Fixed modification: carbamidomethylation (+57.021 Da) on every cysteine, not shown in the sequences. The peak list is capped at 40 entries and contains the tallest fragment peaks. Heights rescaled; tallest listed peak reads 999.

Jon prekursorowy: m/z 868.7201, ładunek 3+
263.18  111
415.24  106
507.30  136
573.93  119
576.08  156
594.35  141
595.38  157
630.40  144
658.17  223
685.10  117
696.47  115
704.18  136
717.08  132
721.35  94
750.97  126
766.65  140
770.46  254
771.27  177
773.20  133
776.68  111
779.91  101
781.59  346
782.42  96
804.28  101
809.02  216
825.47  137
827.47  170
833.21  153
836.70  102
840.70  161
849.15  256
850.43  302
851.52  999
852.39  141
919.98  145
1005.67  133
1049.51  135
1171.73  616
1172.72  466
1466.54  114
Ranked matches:
#1 VM[Dioxidation]PFSTACNTPLSNFESHQNYK (tentative, 40%)
Observed mass: 2603.138 Da
Fragment annotation: 263.18 [b2], 507.30 [b4], 594.35 [b5], 766.65 [b7], 776.68 [y6 or b14^2], 781.59 [y20^3], 850.43 [b15^2], 919.98 [y15^2], 1049.51 [y18^2], 1171.73 [y20^2]

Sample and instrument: Sample source (organism): Homo sapiens. Experimental condition: strain: HEK293T; material: cells; extract: anti-Flag affinity purification eluate, in-gel tryptic digest. The sample was digested using trypsin. Acquisition details: instrument Orbitrap Fusion Lumos, fragmentation CID. Low-resolution MS/MS; allow 0.5 m/z on fragment masses.